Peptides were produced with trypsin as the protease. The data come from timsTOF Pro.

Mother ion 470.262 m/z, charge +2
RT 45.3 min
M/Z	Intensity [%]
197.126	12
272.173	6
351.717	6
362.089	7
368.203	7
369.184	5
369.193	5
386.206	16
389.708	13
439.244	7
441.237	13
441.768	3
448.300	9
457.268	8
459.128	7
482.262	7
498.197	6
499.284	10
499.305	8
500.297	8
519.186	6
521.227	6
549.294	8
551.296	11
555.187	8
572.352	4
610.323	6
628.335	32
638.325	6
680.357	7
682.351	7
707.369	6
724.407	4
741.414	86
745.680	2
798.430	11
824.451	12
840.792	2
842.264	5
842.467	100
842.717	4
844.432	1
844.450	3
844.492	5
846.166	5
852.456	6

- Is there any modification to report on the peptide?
  No reportable modification.

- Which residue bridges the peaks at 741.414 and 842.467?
  Measured gap 101.053 versus residue mass 101.048: a match to threonine (T).

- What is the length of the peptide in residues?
  The peptide has 8 residues.

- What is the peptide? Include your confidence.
  PTLEINPR (confidence 0.99)

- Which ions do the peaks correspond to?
  272.173 (y2); 499.305 (y4); 628.335 (y5); 741.414 (y6); 842.467 (y7); 441.237 (b4); 368.203 (y3-H2O); 369.184 (y3-NH3); 610.323 (y5-H2O); 724.407 (y6-NH3); 824.451 (y7-H2O); 457.268 (internal TLEI)